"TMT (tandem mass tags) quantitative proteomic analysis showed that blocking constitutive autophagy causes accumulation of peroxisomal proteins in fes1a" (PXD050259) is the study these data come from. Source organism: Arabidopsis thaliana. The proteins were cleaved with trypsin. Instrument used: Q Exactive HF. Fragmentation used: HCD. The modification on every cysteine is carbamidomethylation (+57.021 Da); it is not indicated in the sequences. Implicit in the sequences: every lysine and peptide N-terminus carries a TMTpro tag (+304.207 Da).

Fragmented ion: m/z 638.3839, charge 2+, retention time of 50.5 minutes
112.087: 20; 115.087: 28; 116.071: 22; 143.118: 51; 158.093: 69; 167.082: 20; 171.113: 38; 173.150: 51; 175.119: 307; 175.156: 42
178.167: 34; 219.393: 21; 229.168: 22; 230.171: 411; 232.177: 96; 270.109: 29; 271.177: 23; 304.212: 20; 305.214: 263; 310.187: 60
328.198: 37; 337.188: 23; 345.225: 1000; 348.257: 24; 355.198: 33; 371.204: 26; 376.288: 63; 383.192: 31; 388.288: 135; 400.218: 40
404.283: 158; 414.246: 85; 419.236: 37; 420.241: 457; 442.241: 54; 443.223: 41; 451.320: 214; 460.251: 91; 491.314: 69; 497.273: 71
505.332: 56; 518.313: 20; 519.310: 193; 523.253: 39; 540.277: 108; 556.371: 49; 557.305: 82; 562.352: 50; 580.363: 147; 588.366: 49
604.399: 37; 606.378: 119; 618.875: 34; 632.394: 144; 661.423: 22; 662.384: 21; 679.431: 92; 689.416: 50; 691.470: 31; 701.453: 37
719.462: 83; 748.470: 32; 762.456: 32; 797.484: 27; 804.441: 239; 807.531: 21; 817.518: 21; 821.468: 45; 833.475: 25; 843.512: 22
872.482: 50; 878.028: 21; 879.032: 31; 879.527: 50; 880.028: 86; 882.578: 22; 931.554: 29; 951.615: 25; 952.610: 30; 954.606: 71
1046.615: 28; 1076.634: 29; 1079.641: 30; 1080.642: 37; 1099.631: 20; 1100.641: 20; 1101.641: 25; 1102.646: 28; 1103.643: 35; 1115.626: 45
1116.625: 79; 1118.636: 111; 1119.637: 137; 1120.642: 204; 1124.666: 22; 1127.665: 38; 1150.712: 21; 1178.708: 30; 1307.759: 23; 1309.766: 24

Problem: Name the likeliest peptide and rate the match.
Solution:
1. VTTLPN[Deamidated]GLR | confident, 99%

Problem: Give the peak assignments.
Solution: 112.087 -> Imm-R-NH3 | 158.093 -> y1-NH3 | 175.119 -> y1 | 270.109 -> internal PN[Deamidated]G | 271.177 -> y2-NH3 | 305.214 -> cleaved tag | 328.198 -> y3-NH3 | 345.225 -> y3 | 376.288 -> a1 | 383.192 -> internal LPN[Deamidated]G | 404.283 -> b1 | 442.241 -> y4-H2O | 443.223 -> y4-NH3 | 460.251 -> y4 | 505.332 -> b2 | 540.277 -> y5-NH3 | 557.305 -> y5 | 588.366 -> b3-H2O | 606.378 -> b3 | 691.470 -> a4 | 701.453 -> b4-H2O | 719.462 -> b4 | 872.482 -> y8 | 1101.641 -> b8 | 1102.646 -> b8 13C | 1103.643 -> b8 13C2

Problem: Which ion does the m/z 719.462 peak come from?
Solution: m/z 719.462 is due to b4, that is, the first 4 residues (VTTL), charge 1+.

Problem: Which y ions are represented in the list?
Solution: y1, y3, y4, y5 and y8.